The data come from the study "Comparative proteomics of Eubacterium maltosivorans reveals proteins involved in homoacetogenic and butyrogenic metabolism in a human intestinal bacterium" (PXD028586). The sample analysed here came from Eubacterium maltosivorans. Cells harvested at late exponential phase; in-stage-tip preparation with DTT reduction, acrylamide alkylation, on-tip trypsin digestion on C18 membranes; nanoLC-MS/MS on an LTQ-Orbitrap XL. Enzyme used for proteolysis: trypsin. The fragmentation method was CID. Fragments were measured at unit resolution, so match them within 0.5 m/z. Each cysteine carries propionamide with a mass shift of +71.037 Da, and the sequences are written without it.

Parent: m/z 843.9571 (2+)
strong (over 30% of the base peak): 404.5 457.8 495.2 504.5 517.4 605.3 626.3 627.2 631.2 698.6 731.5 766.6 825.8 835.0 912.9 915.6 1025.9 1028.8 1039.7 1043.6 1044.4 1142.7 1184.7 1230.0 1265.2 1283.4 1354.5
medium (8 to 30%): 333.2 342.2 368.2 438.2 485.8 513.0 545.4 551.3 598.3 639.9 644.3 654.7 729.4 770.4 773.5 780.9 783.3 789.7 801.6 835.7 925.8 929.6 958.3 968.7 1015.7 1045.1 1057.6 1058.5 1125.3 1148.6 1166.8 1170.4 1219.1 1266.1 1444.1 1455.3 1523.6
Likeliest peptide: DGTALSVGADAVLIATGR [0.99]
Mods: none
Molecular formula: C71H123N21O26
Calculated monoisotopic mass: 1685.8948 Da
Precursor error: +2.9 ppm
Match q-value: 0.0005
Organism: Eubacterium maltosivorans
Precursor neutral mass: 1685.900 Da
Residues whose order the peaks leave open: D1-L5, G8-A9, D10-A11, T16-R18
Peak annotations:
  333.2 y3 +TGR
  404.5 y4 +A
  517.4 y5 +I
  729.4 y7 +VL
  915.6 y9 +DA
  1043.6 y11 +GA
  1142.7 y12 +V
  1230.0 y13 +S
  545.4 b6
  644.3 b7 +V
  958.3 b11
  1057.6 b12 +V
  1170.4 b13 +L
  626.3 b7-18
  835.0 parent-18^2
  627.2 b7-18 isotope
  1044.4 y11 isotope